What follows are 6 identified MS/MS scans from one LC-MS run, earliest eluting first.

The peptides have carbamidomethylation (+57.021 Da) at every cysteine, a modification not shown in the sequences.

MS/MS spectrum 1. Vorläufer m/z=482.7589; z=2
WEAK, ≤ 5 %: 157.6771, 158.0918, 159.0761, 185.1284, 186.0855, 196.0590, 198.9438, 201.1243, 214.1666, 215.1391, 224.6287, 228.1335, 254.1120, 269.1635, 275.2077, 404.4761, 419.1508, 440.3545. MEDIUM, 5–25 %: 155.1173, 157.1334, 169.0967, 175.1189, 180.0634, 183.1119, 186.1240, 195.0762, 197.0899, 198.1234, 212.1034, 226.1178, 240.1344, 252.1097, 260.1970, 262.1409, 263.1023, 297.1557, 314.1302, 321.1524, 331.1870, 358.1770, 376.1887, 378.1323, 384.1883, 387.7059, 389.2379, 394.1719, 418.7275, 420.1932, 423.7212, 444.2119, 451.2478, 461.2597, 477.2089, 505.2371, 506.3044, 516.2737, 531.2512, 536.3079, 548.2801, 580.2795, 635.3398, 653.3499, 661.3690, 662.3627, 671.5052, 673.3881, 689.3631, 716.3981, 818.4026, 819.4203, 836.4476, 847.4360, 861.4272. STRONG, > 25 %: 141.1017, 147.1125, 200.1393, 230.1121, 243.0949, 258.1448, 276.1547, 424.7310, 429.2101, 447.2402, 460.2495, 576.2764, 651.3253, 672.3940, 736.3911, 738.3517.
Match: LSNNFLEK
ID confidence: probable, 95%
Alternatives: nothing close
Elemental formula: C43H69N11O14 | Share of listed intensity explained: 25%
Annotation: 147.11 (y1), 258.14 (y2-H2O), 429.21 (b4), 276.15 (y2), 576.28 (b5), 536.31 (y4), 297.16 (b3-H2O), 183.11 (b2-H2O), 389.24 (y3), 818.40 (b7), 661.37 (a6), 689.36 (b6), 548.28 (a5), 201.12 (b2)

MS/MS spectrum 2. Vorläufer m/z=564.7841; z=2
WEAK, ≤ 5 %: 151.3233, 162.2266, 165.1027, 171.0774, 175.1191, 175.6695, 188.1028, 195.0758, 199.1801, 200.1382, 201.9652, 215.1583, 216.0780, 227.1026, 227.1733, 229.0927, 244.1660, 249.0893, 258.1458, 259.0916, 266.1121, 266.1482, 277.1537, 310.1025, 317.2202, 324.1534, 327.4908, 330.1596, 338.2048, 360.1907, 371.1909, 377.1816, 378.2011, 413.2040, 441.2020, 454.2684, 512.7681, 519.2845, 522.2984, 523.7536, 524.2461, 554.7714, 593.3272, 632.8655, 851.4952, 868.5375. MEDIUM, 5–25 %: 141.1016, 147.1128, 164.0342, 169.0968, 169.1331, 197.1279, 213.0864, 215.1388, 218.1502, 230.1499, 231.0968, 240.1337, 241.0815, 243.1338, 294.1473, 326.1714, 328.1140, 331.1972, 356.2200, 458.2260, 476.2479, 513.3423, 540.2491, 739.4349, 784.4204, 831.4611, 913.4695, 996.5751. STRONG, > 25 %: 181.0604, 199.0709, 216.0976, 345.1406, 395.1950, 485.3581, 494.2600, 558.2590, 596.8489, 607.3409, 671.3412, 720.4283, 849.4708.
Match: SQEIIYTM(ox)K
ID confidence: confident, 99%
Alternatives: nothing close
Elemental formula: C49H81N11O17S | Share of listed intensity explained: 63%
Annotation: 216.10 (b2), 345.14 (b3), 849.47 (y7-CH4SO), 494.26 (y4-CH4SO), 395.20 (y3), 558.26 (y4), 607.34 (y5-CH4SO), 671.34 (y5), 199.07 (b2-NH3), 720.43 (y6-CH4SO), 913.47 (y7), 328.11 (b3-NH3), 294.15 (y2), 147.11 (y1), 784.42 (y6), 331.20 (y3-CH4SO), 215.14 (internal EI-CO), 458.23 (b4), 540.25 (y4-H2O), 230.15 (y2-CH4SO), 243.13 (internal EI), 356.22 (internal EII), 377.18 (y3-H2O), 188.10 (a2), 277.15 (internal IY), 249.09 (internal TM(ox)), 441.20 (b4-NH3), 360.19 (internal IYT-H2O), 338.20 (internal EII-H2O), 519.28 (internal EIIY), 378.20 (internal IYT), 227.17 (internal II), 371.19 (internal QEI), 199.18 (internal II-CO)
Probably mixed in: EEAPAPVEKPEPVVAK [z=3] - 218.15 (y2), 259.09 (b2), 317.22 (y3), 513.34 (y5), 739.43 (y7), 996.58 (y9)

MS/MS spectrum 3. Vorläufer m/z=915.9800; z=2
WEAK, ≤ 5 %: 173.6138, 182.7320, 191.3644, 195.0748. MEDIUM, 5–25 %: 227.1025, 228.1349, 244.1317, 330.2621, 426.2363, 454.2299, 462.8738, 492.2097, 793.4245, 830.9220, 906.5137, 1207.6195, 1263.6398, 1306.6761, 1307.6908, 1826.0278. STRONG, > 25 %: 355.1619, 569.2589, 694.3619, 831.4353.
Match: VAPEQVDWIVPHQANK
ID confidence: probable, 90%
Alternatives: nothing close
Elemental formula: C83H127N23O24 | Share of listed intensity explained: 77%
Annotation: 694.36 (y6), 355.16 (internal PEQ), 569.26 (internal PEQVD), 793.42 (y7), 906.51 (y8), 1207.62 (y10), 454.23 (internal PEQV), 830.92 (y14++), 1307.69 (y11 M+1), 1306.68 (y11), 227.10 (internal PE), 244.13 (y2-NH3), 228.13 (internal QV)

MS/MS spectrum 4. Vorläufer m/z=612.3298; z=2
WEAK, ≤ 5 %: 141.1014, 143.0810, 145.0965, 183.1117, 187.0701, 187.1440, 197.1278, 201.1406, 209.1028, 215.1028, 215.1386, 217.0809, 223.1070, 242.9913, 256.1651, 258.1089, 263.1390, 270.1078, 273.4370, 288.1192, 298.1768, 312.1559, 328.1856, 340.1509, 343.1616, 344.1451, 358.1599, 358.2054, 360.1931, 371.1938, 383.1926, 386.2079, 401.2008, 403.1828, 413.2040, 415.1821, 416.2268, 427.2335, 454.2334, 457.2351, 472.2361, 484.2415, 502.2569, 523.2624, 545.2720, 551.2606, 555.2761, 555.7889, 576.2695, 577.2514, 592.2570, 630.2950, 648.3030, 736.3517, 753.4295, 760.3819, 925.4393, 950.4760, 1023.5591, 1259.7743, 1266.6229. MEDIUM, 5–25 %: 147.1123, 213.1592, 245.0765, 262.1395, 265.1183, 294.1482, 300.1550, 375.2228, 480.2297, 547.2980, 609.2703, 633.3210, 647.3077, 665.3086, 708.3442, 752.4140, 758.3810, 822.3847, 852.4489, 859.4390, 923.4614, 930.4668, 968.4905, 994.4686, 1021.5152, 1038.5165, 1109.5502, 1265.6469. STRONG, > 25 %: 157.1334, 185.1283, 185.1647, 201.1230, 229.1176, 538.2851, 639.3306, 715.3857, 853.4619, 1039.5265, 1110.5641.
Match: IAADTLTYLDK
ID confidence: confident, 99%
Alternatives: nothing close
Elemental formula: C55H90N12O19 | Share of listed intensity explained: 46%
Annotation: 1039.53 (y9), 157.13 (a2), 185.13 (b2), 1110.56 (y10), 853.46 (y7), 639.33 (y5), 538.29 (y4), 375.22 (y3), 262.14 (y2), 968.49 (y8), 752.41 (y6), 1021.52 (y9-H2O), 265.12 (internal TY), 147.11 (y1), 217.08 (internal DT), 950.48 (y8-H2O), 288.12 (internal ADT), 454.23 (b5-H2O), 215.14 (internal TL), 187.14 (internal TL-CO), 371.19 (b4), 472.24 (b5), 555.79 (y10++), 197.13 (internal TL-H2O), 143.08 (internal AA), 427.23 (y7++), 258.11 (internal AAD), 270.11 (internal ADT-H2O), 187.07 (internal AD), 256.17 (b3)
Probably mixed in: DIATNVEWM(ox)K [z=2] - 229.12 (b2), 294.15 (y2), 300.16 (b3), 401.20 (b4), 480.23 (y3), 609.27 (y4), 994.47 (y8)

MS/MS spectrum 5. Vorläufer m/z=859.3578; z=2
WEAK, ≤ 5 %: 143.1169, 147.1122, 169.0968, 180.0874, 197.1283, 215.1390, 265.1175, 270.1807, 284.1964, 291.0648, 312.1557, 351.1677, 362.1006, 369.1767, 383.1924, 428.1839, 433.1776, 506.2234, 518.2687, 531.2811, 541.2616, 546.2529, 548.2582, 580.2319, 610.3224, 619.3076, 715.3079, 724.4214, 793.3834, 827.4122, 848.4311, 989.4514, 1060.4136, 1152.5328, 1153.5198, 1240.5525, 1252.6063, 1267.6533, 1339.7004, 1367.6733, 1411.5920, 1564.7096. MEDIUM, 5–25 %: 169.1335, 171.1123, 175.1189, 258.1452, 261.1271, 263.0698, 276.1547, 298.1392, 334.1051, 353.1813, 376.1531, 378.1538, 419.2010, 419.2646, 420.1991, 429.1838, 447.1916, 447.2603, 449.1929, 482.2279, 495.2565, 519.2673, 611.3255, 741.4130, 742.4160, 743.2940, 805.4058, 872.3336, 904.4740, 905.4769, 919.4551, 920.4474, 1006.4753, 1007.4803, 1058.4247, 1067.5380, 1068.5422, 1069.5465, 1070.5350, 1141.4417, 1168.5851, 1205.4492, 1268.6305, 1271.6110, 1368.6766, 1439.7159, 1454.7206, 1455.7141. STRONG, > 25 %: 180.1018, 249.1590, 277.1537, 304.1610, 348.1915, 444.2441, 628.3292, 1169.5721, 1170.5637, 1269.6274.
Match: ELGNVM(ox)WEYCGMGR
ID confidence: probable, 90%
Alternatives: nothing close
Elemental formula: C72H108N20O23S3 | Share of listed intensity explained: 7%
Annotation: 1058.42 (y8), 872.33 (y7), 420.20 (y4), 743.29 (y6), 175.12 (y1), 495.26 (b5-H2O), 1205.45 (y9), 580.23 (y5), 215.14 (a2), 1411.59 (y12-CH4SO)

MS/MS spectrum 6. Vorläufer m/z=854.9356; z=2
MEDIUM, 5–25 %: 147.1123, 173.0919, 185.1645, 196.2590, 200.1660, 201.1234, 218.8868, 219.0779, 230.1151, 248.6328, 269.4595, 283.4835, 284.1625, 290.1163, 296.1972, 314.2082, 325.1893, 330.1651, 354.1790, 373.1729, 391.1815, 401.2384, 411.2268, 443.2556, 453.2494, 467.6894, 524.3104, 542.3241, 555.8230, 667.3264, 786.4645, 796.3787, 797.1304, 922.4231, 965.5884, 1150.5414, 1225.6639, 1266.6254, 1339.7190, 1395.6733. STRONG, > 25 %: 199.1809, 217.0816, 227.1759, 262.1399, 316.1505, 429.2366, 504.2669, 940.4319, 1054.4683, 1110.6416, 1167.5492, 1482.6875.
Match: LLSEVINGSEYLEDK
ID confidence: confident, 99%
Alternatives: nothing close
Elemental formula: C75H121N17O28 | Share of listed intensity explained: 75%
Annotation: 1054.47 (y9), 199.18 (a2), 1167.55 (y10), 316.15 (internal SEV), 227.18 (b2), 217.08 (internal SE), 1482.69 (y13), 940.43 (y8), 429.24 (internal LSEV), 262.14 (y2), 504.27 (y4), 667.33 (y5), 1266.63 (y11), 201.12 (internal LS), 1395.67 (y12), 147.11 (y1), 542.32 (b5), 1150.54 (y10-NH3), 443.26 (b4), 391.18 (y3), 373.17 (y3-H2O), 330.17 (internal LSE), 796.38 (y6), 524.31 (b5-H2O), 296.20 (b3-H2O), 922.42 (y8-H2O), 314.21 (b3)

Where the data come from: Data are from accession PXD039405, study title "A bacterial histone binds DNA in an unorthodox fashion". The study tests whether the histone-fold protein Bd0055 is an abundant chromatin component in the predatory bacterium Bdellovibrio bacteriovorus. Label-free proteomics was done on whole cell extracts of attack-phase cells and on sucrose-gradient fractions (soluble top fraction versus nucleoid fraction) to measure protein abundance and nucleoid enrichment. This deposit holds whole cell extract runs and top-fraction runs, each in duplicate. Experimental condition: organism: Bdellovibrio bacteriovorus; material: cells; extract: whole cell extract; method: Q Exactive, HCD, 120 min gradient. Enzymatic digestion was performed using trypsin. Fragmentation | HCD.